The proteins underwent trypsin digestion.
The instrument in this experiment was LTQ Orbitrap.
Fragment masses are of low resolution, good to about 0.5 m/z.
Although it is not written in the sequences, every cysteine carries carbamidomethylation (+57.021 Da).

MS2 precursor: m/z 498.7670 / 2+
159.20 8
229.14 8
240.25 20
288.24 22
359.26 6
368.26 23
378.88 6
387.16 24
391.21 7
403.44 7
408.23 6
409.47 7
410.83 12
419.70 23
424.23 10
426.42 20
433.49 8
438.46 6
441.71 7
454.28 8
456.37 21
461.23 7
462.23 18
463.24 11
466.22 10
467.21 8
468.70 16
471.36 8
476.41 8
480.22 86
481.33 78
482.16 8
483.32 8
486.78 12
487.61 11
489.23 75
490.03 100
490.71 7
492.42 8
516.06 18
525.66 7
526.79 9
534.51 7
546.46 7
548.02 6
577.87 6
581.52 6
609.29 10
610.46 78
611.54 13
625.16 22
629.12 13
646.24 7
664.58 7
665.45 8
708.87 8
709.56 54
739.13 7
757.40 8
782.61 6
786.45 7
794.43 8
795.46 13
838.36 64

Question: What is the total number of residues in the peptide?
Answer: Length: 9 residues.

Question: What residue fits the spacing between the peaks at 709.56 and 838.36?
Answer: The difference is 128.80, which corresponds to glutamate (E), residue mass 129.04.

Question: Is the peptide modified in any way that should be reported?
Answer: Yes. What should be reported: a heavy SILAC label on K9.

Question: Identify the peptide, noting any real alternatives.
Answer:
- SAEVELQSK[Label:13C(6)] (confident)

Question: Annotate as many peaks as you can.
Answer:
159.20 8 b2
229.14 8 n/a
240.25 20 y2
288.24 22 b3
359.26 6 a4
368.26 23 y3
378.88 6 n/a
387.16 24 b4
391.21 7 n/a
403.44 7 n/a
408.23 6 n/a
409.47 7 n/a
410.83 12 n/a
419.70 23 y7++
424.23 10 n/a
426.42 20 n/a
433.49 8 n/a
438.46 6 n/a
441.71 7 n/a
454.28 8 n/a
456.37 21 n/a
461.23 7 n/a
462.23 18 n/a
463.24 11 n/a
466.22 10 n/a
467.21 8 n/a
468.70 16 n/a
471.36 8 n/a
476.41 8 n/a
480.22 86 n/a
481.33 78 y4
482.16 8 y4 M+1
483.32 8 n/a
486.78 12 n/a
487.61 11 n/a
489.23 75 n/a
490.03 100 precursor-H2O++
490.71 7 n/a
492.42 8 n/a
516.06 18 b5
525.66 7 n/a
526.79 9 n/a
534.51 7 n/a
546.46 7 n/a
548.02 6 n/a
577.87 6 n/a
581.52 6 n/a
609.29 10 n/a
610.46 78 y5
611.54 13 y5 M+1
625.16 22 n/a
629.12 13 n/a
646.24 7 n/a
664.58 7 n/a
665.45 8 n/a
708.87 8 n/a
709.56 54 y6
739.13 7 n/a
757.40 8 b7
782.61 6 n/a
786.45 7 n/a
794.43 8 n/a
795.46 13 n/a
838.36 64 y7

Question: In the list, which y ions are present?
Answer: y2, y3, y4, y5, y6 and y7.

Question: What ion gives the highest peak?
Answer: The peak at m/z 490.03 belongs to precursor-H2O++, i.e. the whole peptide after loss of water.

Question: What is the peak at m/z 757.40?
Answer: m/z 757.40 corresponds to b7, i.e. the first 7 residues (SAEVELQ), charge 1+.